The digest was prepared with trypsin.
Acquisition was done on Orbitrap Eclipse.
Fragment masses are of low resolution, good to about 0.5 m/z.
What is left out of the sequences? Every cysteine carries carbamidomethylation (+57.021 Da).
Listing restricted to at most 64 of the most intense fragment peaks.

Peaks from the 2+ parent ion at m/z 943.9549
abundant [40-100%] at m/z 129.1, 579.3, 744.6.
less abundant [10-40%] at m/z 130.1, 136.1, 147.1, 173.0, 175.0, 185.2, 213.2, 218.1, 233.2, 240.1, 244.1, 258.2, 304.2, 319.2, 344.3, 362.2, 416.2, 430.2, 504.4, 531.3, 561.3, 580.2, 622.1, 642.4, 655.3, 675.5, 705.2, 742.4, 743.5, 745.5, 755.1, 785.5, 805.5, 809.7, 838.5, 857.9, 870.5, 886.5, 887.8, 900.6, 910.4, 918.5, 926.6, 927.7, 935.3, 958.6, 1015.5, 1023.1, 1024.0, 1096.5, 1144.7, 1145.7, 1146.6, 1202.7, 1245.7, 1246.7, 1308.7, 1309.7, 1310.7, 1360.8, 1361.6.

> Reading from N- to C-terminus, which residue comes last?
K, lysine.

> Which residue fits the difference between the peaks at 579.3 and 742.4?
Between the peaks lies a gap of 163.1, matching tyrosine (Y), for which the residue mass is 163.1.

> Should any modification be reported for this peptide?
The answer is no.

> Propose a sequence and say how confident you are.
LVGEKDTGESEYPYTAK
Assignment confidence: 99%
Close rivals: none found

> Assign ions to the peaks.
y1	147.1
y2	218.1
y3	319.2
y5	579.3
y6	742.4
y8	958.6
y10	1144.7
y11	1245.7
y12	1360.8
y13^2+	744.6
y14^2+	809.7
b2	213.2
b6	642.4
b7	743.5
b12	1308.7
y1-18	129.1
a2	185.2
imm(Y)	136.1
y5 13C	580.2
y10 13C	1145.7
b12 13C	1309.7
y12 13C	1361.6

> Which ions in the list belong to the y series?
y1, y2, y3, y5, y6, y8, y10, y11, y12, y13 and y14.

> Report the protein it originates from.
Guanylate-binding protein (TGME49_310220, S8G3K6), residues 228 to 244.